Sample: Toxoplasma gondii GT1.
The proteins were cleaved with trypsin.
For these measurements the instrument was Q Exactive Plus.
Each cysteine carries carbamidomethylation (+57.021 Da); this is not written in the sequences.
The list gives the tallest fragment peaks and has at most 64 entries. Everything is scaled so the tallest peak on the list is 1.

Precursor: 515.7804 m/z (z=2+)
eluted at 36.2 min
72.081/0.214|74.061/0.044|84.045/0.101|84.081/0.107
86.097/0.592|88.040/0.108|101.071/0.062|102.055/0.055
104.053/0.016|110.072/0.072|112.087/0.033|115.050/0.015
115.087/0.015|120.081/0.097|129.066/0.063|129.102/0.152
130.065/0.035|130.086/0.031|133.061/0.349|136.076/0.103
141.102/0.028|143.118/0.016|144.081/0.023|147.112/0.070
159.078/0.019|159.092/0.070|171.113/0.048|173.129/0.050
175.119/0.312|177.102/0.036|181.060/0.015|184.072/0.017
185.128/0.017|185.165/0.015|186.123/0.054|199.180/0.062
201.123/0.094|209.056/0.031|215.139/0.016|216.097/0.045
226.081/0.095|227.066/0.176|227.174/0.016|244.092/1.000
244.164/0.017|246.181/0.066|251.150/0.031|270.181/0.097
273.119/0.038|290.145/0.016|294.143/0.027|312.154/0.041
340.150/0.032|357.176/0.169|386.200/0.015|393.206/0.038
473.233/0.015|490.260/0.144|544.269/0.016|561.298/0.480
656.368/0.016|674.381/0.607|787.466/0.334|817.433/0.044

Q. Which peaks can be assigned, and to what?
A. 84.045: imm. Q-NH3 | 86.097: imm. L/I | 88.040: a1 | 101.071: imm. Q | 112.087: imm. R-NH3 | 173.129: int. SL-CO | 175.119: y1 | 185.128: int. IA | 199.180: int. II-CO | 201.123: int. SL | 216.097: a2 | 226.081: b2-H2O | 227.066: b2-NH3 | 227.174: int. II | 244.092: b2 | 273.119: y2-NH3 | 290.145: y2 | 340.150: b3-NH3 | 357.176: b3 | 386.200: y3-NH3 | 473.233: y4-NH3 | 490.260: y4 | 544.269: y5-NH3 | 561.298: y5 | 656.368: y6-H2O | 674.381: y6 | 787.466: y7

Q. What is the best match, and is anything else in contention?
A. DQIIASLDR
Match confidence: 0.99

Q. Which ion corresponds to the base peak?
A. Peak m/z 244.092 -> b2: the first 2 residues (DQ), charge 1+.

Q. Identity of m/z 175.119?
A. Identity of m/z 175.119: y1 - the last residue (R), charge 1+.

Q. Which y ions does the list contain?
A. y1, y2, y4, y5, y6 and y7.